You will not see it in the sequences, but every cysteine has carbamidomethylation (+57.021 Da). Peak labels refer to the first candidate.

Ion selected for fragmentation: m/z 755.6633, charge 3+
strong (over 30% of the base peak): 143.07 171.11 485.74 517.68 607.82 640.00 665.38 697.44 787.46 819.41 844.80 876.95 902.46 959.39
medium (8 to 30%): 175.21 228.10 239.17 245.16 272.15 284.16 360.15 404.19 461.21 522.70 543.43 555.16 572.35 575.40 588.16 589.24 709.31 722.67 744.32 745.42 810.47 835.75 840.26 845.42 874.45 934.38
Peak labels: 143.07 -> a2, 171.11 -> b2, 175.21 -> y1, 272.15 -> y2, 284.16 -> b3, 461.21 -> y8^2, 572.35 -> y5, 575.40 -> y10^2, 640.00 -> y11^2, 697.44 -> y12^2, 810.47 -> y14-H2O^2, 819.41 -> y14^2, 876.95 -> y15^2, 934.38 -> y16^2
Top candidate: GIINDDEDDEDLM[+15.9949]MASGRPR (tentative); else GIINDDEDDEDLMM[+15.9949]ASGRPR (tentative)
Positional isomers that this scan does not fully resolve.

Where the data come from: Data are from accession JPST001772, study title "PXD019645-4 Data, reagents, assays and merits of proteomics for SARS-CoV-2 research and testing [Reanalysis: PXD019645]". Proteins were cut into peptides with trypsin. Measured on Orbitrap Fusion Lumos. Fragments were measured at unit resolution, so match them within 0.5 m/z.